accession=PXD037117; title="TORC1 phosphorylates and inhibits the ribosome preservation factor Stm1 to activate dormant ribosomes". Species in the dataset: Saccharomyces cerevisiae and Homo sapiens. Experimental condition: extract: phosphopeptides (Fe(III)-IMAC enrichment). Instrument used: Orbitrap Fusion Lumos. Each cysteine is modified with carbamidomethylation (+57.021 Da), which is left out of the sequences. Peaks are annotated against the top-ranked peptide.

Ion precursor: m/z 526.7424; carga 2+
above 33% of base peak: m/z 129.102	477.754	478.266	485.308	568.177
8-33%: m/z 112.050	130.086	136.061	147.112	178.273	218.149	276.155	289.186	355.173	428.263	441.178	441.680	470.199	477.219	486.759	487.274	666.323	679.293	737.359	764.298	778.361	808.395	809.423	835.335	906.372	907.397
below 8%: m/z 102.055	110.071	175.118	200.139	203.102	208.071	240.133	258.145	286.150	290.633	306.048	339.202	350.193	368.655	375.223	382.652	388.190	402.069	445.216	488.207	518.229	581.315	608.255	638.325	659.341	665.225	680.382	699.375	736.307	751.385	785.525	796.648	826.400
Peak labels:
ion	m/z
y1	147.112
y2	218.149
y3	289.186
y5	485.308
b2	286.150
b4	568.177
b5	665.225
b6	764.298
b6++	382.652
b7	835.335
b8	906.372
y1-H2O	129.102
y1-NH3	130.086
y2-H2O	200.139
b3-H3PO4	355.173
b4-H3PO4	470.199
b6-H3PO4	666.323
b7-H3PO4	737.359
b8-H3PO4	808.395
a6	736.307
precursor-H3PO4++	477.754
precursor-NH3++	518.229
internal-PVAA	339.202
E immonium	102.055
Hits:
1) RES[+79.9663]DPVAAK, almost certain
Modified residues: phosphorylation on S3
Share of listed intensity explained: 54%
Cleavages seen: 6 of 8
Residues the ladder does not order: R1-E2, S3-D4